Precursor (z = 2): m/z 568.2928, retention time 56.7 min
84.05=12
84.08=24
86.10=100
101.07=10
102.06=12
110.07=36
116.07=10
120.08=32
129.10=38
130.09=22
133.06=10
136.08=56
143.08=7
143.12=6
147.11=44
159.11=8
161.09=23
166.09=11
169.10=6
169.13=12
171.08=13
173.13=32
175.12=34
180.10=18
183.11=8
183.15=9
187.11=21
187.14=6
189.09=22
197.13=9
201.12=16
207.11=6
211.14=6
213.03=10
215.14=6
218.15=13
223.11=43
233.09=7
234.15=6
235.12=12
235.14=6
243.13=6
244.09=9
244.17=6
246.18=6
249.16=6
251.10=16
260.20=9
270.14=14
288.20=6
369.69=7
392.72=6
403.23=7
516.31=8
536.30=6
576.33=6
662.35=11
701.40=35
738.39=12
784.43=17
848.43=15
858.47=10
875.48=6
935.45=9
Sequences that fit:
1) TSVM[+15.9949]GQILDR: 0.99
Chemical formula: C46H82N14O17S | Intensity explained: 30% | Bonds covered: 6 of 9 | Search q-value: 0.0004 | Species: Caenorhabditis elegans | Precursor neutral mass: 1134.571 Da | Order not shown by the fragments: T1-S2, G5-Q6, L8-D9
Marked peaks:
- immonium Q-NH3, 84.05
- immonium L/I, 86.10
- immonium Q, 101.07
- a2, 161.09
- b2-H2O, 171.08
- y1, 175.12
- b2, 189.09
- b3-H2O, 270.14
- y3, 403.23
- y4, 516.31
- y6, 701.40
- y7-CH4SO, 784.43
- y7, 848.43

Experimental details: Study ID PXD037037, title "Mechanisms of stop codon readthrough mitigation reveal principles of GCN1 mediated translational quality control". Species in the dataset: Caenorhabditis elegans and Homo sapiens. The digest was prepared with trypsin. These are HCD spectra acquired on Q Exactive HF.